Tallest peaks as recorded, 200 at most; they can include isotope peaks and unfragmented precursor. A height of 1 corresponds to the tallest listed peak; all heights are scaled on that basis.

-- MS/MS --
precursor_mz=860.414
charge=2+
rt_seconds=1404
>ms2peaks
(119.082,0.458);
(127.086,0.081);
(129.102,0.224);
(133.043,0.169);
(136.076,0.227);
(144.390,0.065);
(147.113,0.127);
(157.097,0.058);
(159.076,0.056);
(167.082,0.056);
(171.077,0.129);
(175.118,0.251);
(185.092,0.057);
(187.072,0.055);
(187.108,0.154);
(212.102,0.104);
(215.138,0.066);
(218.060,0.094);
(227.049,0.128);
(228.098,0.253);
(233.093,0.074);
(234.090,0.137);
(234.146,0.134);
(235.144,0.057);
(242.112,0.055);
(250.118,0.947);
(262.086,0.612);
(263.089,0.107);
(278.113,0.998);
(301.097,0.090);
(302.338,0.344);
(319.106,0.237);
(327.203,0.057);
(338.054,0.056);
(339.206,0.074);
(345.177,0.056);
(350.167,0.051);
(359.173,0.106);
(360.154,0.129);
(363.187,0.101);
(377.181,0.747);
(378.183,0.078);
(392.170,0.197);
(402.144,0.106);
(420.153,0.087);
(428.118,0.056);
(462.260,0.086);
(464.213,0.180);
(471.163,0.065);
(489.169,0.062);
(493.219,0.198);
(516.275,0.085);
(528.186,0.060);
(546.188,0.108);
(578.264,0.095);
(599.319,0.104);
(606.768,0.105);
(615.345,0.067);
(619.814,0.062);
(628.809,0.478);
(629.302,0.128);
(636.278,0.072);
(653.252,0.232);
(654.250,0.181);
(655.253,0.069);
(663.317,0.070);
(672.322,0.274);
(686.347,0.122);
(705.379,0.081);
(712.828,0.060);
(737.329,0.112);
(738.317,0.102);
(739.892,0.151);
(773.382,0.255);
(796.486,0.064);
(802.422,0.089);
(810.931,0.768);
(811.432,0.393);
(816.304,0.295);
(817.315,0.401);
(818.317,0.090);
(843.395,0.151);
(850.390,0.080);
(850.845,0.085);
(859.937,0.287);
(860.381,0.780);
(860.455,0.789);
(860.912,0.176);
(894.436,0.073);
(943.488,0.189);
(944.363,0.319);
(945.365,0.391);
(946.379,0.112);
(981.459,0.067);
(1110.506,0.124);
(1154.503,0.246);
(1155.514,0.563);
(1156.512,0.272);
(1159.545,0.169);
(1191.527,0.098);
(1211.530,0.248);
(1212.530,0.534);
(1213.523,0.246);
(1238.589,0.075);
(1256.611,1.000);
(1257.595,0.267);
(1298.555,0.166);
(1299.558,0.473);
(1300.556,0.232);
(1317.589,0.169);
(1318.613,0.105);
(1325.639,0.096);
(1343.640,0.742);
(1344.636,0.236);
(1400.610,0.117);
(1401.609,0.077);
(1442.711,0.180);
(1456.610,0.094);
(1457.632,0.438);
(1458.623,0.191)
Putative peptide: NYVSPSEGISSHVESK
Probability: 99%
Chemical formula: C73H114N20O28; Share of listed intensity explained: 33%; Bonds covered: 12 of 15; Measured neutral mass: 1718.813 Da; Residues the ladder does not order: N1-Y2, S6-E7, G8-I9
Fragment assignments:
1256.61  y12
278.11  b2
250.12  a2
377.18  b3
1343.64  y13
628.81  y12^2
672.32  y13^2
773.38  y7
1344.64  y13 13C
136.08  Imm-Y
129.10  y1-H2O
943.49  y9
1442.71  y14
464.21  b4
1159.55  y11
234.15  y2
360.15  b3-NH3
147.11  y1
686.35  y6
359.17  b3-H2O
599.32  y5
363.19  y3
1325.64  y13-H2O
462.26  y4
378.18  b3 13C
1238.59  y12-H2O
663.32  y13-H2O^2
345.18  y3-H2O

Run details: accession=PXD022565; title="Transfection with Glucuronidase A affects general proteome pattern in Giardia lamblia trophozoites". Sample from Giardia duodenalis assemblage B. Proteolysis: trypsin. Instrument used: Q Exactive HF. Fragmentation used: HCD.